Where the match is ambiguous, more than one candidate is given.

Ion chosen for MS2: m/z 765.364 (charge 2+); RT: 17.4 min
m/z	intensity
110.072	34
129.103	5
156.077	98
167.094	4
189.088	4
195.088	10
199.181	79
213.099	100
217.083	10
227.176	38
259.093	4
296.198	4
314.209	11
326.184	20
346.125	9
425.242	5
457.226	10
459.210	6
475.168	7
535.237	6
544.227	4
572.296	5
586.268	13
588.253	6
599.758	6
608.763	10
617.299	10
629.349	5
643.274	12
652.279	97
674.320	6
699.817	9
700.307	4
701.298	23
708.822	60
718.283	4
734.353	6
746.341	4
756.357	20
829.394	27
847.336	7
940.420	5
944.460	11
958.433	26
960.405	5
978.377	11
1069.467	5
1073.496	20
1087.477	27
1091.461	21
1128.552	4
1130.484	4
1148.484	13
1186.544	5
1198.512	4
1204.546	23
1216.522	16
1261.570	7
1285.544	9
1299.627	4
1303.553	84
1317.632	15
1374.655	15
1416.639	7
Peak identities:
Imm-H 110.07
y1 156.08
internal SE-28 189.09
y2-18 195.09
a2 199.18
y2 213.10
internal SE 217.08
b2 227.18
internal EE 259.09
b3-18 296.20
b3 314.21
y3 326.18
internal SEE 346.13
b4-18 425.24
y4 457.23
internal LSEE 459.21
internal SEEE 475.17
y9-18^2+ 535.24
b5 572.30
y5 586.27
y10-18^2+ 599.76
y10^2+ 608.76
y11-18^2+ 643.27
y11^2+ 652.28
y12-18^2+ 699.82
y12-17^2+ 700.31
y6 701.30
y12^2+ 708.82
prec-18^2+ 756.36
y7 829.39
y8-18 940.42
b8 944.46
y8 958.43
y9-18 1069.47
b9 1073.50
y9 1087.48
b10-18 1186.54
y10-18 1198.51
b10 1204.55
y10 1216.52
y11-18 1285.54
b11-18 1299.63
y11 1303.55
b11 1317.63
b12 1374.66
y12 1416.64
Proposed sequence: ILSEEEKDEMIGH
ID confidence: 99%
Modified residues: none
Theoretical neutral mass: 1528.7079 Da
Explained intensity: 89%
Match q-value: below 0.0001
From protein: Methyl coenzyme M reductase, component A2 (atwA, Q6LZK7)
Measured neutral mass: 1528.713 Da

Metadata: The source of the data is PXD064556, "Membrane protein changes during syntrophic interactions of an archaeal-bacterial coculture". Organisms in this study: Nitratidesulfovibrio vulgaris str. Hildenborough and Methanococcus maripaludis S2. The sample: material: whole cells; medium: CCMA medium, anaerobic, 37 °C; time: stationary phase. Digestion protease: trypsin. The measurements used Orbitrap Exploris 480 as the mass spectrometer and HCD for fragmentation.